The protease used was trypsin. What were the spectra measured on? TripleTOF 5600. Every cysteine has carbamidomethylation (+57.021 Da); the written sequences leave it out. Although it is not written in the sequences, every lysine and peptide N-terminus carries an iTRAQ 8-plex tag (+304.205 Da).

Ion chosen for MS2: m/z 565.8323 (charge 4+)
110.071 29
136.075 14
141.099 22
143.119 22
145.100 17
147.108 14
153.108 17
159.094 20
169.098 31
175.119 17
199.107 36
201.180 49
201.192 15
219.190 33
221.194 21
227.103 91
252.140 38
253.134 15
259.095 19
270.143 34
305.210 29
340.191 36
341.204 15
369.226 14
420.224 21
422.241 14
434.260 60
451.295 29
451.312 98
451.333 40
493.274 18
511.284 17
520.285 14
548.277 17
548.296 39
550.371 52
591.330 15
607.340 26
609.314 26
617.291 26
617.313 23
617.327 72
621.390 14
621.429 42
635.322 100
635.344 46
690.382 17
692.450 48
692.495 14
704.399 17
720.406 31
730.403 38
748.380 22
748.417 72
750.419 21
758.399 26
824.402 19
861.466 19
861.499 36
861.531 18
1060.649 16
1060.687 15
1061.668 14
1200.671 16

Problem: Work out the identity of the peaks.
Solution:
451.312 y1
621.429 y3
692.450 y4
1060.649 y8
434.260 b1
548.296 b2
635.322 b3
748.417 b4
861.499 b5
1200.671 b8
617.313 b3-H2O
730.403 b4-H2O
607.340 a3
270.143 int(PAT)
511.284 int(PATVAA)
305.210 whole tag

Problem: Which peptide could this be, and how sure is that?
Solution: ENSIIPEIPATVAAVK (99%)

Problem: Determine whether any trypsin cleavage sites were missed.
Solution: The peptide contains none.

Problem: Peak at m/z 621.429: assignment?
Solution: It is y3 at m/z 621.429: the last 3 residues (AVK), charge 1+.

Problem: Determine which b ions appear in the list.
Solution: b1, b2, b3, b4, b5 and b8.

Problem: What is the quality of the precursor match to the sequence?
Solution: That is an error of -13.2 ppm, since the calculated m/z is 565.8398.